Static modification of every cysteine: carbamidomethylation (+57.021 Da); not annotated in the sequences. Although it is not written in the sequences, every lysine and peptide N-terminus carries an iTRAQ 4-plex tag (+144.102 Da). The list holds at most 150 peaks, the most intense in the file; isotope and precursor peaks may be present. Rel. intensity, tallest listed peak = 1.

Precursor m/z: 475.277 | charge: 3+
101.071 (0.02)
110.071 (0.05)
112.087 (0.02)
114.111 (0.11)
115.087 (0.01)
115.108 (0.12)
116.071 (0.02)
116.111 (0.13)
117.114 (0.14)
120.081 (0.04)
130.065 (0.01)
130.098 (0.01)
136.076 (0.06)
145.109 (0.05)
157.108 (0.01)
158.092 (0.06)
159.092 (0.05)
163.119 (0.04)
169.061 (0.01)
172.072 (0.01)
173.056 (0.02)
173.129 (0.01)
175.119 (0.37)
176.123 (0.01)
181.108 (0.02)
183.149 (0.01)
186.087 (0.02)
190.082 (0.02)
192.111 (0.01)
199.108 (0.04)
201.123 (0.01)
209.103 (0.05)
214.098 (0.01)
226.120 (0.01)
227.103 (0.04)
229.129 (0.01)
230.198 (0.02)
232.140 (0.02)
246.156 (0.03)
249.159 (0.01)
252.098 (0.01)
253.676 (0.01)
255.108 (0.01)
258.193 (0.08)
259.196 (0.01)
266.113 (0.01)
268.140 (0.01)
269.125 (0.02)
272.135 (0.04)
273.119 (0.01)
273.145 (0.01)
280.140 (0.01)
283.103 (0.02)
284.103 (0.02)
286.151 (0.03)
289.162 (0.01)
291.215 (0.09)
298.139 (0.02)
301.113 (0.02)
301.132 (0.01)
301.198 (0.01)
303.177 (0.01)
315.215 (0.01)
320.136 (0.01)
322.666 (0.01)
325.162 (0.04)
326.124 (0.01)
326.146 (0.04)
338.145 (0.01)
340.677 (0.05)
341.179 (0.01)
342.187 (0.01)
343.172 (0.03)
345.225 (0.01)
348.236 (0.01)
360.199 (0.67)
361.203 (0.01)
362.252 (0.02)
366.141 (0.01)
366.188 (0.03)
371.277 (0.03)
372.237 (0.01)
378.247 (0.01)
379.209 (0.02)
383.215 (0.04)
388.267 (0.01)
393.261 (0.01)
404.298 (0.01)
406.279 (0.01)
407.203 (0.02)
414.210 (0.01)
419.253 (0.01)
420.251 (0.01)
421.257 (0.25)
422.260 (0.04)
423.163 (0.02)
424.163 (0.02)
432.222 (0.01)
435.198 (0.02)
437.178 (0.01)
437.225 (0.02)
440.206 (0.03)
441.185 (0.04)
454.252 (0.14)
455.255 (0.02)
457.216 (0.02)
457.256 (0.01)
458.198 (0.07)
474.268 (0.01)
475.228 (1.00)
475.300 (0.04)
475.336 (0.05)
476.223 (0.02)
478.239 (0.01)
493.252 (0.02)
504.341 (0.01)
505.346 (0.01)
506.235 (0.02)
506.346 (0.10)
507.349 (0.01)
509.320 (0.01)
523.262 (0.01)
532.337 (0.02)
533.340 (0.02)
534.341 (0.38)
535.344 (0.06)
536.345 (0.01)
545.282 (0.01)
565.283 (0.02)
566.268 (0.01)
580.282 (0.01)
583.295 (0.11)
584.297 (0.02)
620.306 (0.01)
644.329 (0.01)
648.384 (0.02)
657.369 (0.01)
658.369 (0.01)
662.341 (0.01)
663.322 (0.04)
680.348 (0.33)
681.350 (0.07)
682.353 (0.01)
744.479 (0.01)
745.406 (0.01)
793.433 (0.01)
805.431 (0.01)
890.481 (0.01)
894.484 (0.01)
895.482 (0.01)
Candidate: IYIPLPEAHAR [99%]
PTMs: only the fixed ones
Chemical formula: C64[13C]3H106N17[15N]O16
Monoisotopic mass: 1422.8105 Da
Explained intensity: 50%
Species: Mus musculus
Observed mass: 1422.809 Da
Stretches of unproven order: none
Annotation:
175.12 → y1
246.16 → y2
383.22 → y3
192.11 → y3++
454.25 → y4
583.30 → y5
680.35 → y6
340.68 → y6++
793.43 → y7
890.48 → y8
258.19 → b1
421.26 → b2
534.34 → b3
744.48 → b5
157.11 → y1-H2O
158.09 → y1-NH3
229.13 → y2-NH3
366.19 → y3-NH3
437.23 → y4-NH3
565.28 → y5-H2O
566.27 → y5-NH3
662.34 → y6-H2O
663.32 → y6-NH3
230.20 → a1
393.26 → a2
506.35 → a3
181.11 → internal AH-CO
199.11 → internal PE-CO
209.10 → internal AH
227.10 → internal PE
280.14 → internal AHA
298.14 → internal PEA
320.14 → internal EAH-H2O
338.15 → internal EAH
435.20 → internal PEAH
506.24 → internal PEAHA
110.07 → immonium H
112.09 → immonium R-NH3
136.08 → immonium Y
145.11 → tag ion
114.11 → reporter ion
115.11 → reporter ion
116.11 → reporter ion
117.11 → reporter ion
176.12 → y1 isotope
259.20 → b1 isotope
341.18 → y6++ isotope
422.26 → b2 isotope
455.26 → y4 isotope
507.35 → a3 isotope
535.34 → b3 isotope
536.35 → b3 2nd isotope
584.30 → y5 isotope
681.35 → y6 isotope
682.35 → y6 2nd isotope

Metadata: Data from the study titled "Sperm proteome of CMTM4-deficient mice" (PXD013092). The sample under study is from Mus musculus. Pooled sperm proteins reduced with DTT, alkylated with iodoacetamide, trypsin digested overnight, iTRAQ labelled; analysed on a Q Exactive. Recorded for this sample: material: sperm; itraq mix: Cmtm4 knockout and wild type. The enzyme used for digestion was trypsin. These spectra were measured on Q Exactive.